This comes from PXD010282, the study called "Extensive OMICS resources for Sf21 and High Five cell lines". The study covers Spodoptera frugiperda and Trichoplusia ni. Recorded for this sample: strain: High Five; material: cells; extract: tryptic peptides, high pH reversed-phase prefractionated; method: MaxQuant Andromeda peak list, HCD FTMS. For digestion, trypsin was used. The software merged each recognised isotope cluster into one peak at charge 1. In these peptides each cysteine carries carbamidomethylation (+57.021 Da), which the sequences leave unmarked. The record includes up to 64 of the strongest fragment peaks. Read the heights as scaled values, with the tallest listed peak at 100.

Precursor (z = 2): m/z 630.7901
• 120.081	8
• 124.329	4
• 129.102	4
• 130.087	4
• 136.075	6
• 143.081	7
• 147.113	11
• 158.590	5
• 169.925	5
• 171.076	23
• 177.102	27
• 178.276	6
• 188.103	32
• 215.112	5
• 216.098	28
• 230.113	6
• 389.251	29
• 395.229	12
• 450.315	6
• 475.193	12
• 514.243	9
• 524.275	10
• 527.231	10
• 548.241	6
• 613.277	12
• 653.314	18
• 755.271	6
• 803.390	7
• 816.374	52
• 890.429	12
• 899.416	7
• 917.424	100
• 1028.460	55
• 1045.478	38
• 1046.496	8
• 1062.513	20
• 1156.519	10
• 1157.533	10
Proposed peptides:
1. NTQTYEETFK, probability 99%
Modified residues: none
Formula: C55H81N13O21
Mass error: -1.1 ppm
Backbone bonds with an ion: 7 of 9
Observed mass: 1259.566 Da
Order not fixed by the main ion series: N1-T2, T8-F9
Annotated peaks: {"120.081": "imm(F)", "129.102": "y1-H2O+", "130.087": "y1-NH3+", "136.075": "imm(Y)", "147.113": "y1+", "188.103": "a2+", "216.098": "b2+", "230.113": "internal-TQ", "395.229": "y3+", "514.243": "y8-H2O++", "524.275": "y4+", "653.314": "y5+", "816.374": "y6+", "899.416": "y7-H2O+", "917.424": "y7+", "1028.460": "y8-NH3+", "1045.478": "y8+"}